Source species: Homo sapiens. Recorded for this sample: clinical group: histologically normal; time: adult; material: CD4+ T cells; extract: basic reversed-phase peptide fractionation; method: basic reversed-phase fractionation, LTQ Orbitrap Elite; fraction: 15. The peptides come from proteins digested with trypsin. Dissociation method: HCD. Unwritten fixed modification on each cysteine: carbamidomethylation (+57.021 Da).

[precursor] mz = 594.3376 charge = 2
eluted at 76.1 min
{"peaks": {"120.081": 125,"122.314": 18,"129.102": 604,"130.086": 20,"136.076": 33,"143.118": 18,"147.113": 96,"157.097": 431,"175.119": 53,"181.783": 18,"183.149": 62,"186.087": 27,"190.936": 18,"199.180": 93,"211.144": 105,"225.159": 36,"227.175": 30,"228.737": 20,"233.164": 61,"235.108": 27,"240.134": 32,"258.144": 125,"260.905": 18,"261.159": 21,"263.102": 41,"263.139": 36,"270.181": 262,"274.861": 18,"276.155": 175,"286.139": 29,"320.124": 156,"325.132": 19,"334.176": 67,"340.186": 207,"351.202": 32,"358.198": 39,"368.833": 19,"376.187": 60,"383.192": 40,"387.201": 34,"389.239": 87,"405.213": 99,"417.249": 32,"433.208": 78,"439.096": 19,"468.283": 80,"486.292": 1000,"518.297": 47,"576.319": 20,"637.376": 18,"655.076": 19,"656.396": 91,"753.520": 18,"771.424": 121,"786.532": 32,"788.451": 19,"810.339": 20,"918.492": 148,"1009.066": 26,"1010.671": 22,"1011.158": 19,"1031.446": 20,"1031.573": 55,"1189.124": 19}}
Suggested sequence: (carb)-ILFDGIPLEK (99%)
Modifications: carbamylation on the N-terminus
Theoretical neutral mass: 1186.6598 Da
Precursor mass error: +0.7 ppm
Bond coverage: 8 of 9
Protein: Methylmalonyl-CoA mutase, mitochondrial (MMUT, P22033)
Position in protein: 172-181
Species: Homo sapiens
Residues the ladder does not order: G5-I6
Peak assignments:
- 120.081: imm. F
- 129.102: a1
- 130.086: y1-NH3
- 147.113: y1
- 157.097: b1
- 183.149: int. IP-CO
- 211.144: int. IP
- 233.164: int. LF-CO
- 235.108: int. FD-CO
- 258.144: y2-H2O
- 261.159: int. LF
- 263.102: int. FD
- 270.181: b2
- 276.155: y2
- 286.139: int. DGI
- 320.124: int. FDG
- 340.186: int. PLE
- 376.187: int. LFD
- 383.192: int. DGIP
- 389.239: y3
- 417.249: b3
- 433.208: int. LFDG
- 468.283: y4-H2O
- 486.292: y4
- 656.396: y6
- 771.424: y7
- 918.492: y8
- 1031.573: y9